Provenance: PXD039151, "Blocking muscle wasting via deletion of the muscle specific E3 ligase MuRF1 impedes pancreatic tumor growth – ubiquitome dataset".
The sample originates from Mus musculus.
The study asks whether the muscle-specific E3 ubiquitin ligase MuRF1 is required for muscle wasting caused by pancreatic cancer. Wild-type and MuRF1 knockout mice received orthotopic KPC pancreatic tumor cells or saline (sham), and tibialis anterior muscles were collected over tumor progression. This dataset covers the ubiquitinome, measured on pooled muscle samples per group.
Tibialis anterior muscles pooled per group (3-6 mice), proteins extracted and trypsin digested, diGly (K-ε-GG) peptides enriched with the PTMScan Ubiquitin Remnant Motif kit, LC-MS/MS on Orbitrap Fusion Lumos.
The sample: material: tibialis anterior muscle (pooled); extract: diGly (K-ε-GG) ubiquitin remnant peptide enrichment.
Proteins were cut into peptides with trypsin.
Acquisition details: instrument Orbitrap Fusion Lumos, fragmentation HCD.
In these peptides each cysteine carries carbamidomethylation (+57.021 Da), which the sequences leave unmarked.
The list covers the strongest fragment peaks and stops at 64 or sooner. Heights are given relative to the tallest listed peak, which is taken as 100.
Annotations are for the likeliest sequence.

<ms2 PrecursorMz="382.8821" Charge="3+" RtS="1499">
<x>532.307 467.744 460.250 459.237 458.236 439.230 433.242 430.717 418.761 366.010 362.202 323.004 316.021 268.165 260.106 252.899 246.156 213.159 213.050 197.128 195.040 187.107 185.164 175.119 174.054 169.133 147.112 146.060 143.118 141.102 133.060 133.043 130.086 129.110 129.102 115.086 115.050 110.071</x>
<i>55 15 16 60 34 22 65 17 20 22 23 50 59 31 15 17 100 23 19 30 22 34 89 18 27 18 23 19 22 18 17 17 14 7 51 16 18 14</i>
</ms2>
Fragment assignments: y1-H2O 129.10, y1-NH3 130.09, imm(C(cam)) 133.04, y1 147.11, a2 185.16, b2 213.16, y3 362.20, y4 433.24, y7++ 467.74, y5 532.31
Rank 1: LVCK(gg)VANTK
Estimated probability: 98%
Modified residues: a diglycine remnant of ubiquitin on K4; Chemical formula: C48H87N15O15S; Theoretical neutral mass: 1145.6227 Da; Precursor error: +1.6 ppm; Share of listed intensity explained: 33%; Bond coverage: 5 of 8; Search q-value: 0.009